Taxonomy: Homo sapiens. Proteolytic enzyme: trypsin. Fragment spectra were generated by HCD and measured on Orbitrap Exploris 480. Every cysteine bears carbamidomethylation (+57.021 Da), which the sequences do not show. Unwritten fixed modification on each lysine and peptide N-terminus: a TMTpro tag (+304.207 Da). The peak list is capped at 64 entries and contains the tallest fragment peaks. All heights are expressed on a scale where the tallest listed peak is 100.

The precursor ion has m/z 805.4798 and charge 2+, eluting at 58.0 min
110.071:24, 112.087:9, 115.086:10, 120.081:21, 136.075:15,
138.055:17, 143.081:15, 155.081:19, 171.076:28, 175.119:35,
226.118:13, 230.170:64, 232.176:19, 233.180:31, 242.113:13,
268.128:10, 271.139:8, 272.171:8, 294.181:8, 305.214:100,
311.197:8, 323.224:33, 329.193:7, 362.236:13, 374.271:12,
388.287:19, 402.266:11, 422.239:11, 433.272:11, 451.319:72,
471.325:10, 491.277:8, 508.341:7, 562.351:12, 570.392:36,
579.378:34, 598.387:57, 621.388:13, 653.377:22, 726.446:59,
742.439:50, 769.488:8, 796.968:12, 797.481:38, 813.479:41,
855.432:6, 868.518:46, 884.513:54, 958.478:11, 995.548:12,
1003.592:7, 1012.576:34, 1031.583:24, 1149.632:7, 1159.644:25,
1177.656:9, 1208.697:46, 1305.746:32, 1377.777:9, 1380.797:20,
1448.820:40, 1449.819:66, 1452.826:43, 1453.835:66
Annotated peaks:
451.32: y1 +K
579.38: y2 +Q
742.44: y3 +Y
813.48: y4 +A
884.51: y5 +A
1012.58: y6 +Q
1208.70: y8 +PV
402.27: b1 +P
598.39: b3 +PV
726.45: b4 +Q
797.48: b5 +A
868.52: b6 +A
1031.58: b7 +Y
1159.64: b8 +Q
562.35: y2-NH3
995.55: y6-NH3
374.27: a1
471.33: a2
570.39: a3
769.49: a5
1003.59: a7
796.97: p-NH3++
115.09: int. AA-CO
143.08: int. AA
271.14: int. QAA
136.08: imm Y
305.21: whole tag
Possible identities:
- PPVQAAYQK (0.99)
Mods: only the fixed ones
Elemental formula: C62[13C]14H122N14[15N]4O19
Calculated monoisotopic mass: 1608.9485 Da
Intensity explained: 52%
Protein's organism: Homo sapiens
Measured neutral mass: 1608.945 Da
Residues whose order the peaks leave open: P2-V3